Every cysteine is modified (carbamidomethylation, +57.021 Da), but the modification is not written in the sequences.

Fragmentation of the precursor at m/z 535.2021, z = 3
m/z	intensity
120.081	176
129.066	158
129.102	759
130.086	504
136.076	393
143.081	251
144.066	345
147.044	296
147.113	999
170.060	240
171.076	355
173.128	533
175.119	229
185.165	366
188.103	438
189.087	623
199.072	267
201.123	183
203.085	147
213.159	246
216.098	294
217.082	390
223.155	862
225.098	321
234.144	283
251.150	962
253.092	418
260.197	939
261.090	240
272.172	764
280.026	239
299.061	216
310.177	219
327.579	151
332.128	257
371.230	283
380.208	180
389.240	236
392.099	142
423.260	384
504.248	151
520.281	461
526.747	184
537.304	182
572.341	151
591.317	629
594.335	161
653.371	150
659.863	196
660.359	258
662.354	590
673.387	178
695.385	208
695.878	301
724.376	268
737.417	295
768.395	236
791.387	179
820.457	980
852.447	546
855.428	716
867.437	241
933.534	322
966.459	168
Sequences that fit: {"DHSYQEEAAMELK with an iron(III) ion in place of three protons (+52.911 Da); the site is not settled": "90%"}
Observed mass: 1602.584 Da
Labelled peaks:
120.081	176	unassigned
129.066	158	unassigned
129.102	759	y1-H2O
130.086	504	y1-NH3
136.076	393	imm(Y)
143.081	251	unassigned
144.066	345	unassigned
147.044	296	unassigned
147.113	999	y1
170.060	240	unassigned
171.076	355	unassigned
173.128	533	unassigned
175.119	229	unassigned
185.165	366	unassigned
188.103	438	unassigned
189.087	623	unassigned
199.072	267	unassigned
201.123	183	unassigned
203.085	147	unassigned
213.159	246	unassigned
216.098	294	unassigned
217.082	390	unassigned
223.155	862	unassigned
225.098	321	unassigned
234.144	283	unassigned
251.150	962	unassigned
253.092	418	unassigned
260.197	939	y2
261.090	240	unassigned
272.172	764	unassigned
280.026	239	unassigned
299.061	216	unassigned
310.177	219	unassigned
327.579	151	unassigned
332.128	257	int(AME)
371.230	283	y3-H2O
380.208	180	unassigned
389.240	236	y3
392.099	142	unassigned
423.260	384	unassigned
504.248	151	unassigned
520.281	461	y4
526.747	184	unassigned
537.304	182	unassigned
572.341	151	unassigned
591.317	629	y5
594.335	161	unassigned
653.371	150	unassigned
659.863	196	unassigned
660.359	258	unassigned
662.354	590	y6
673.387	178	unassigned
695.385	208	unassigned
695.878	301	unassigned
724.376	268	unassigned
737.417	295	unassigned
768.395	236	unassigned
791.387	179	unassigned
820.457	980	unassigned
852.447	546	unassigned
855.428	716	unassigned
867.437	241	unassigned
933.534	322	unassigned
966.459	168	unassigned

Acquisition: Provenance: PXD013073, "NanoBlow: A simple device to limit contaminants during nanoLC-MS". The sample material stems from Mus musculus. Sample details: material: brain tryptic digest; dose: 100 ng peptide injected. The protease used was trypsin. The spectra come from Q Exactive, and fragmentation was by HCD.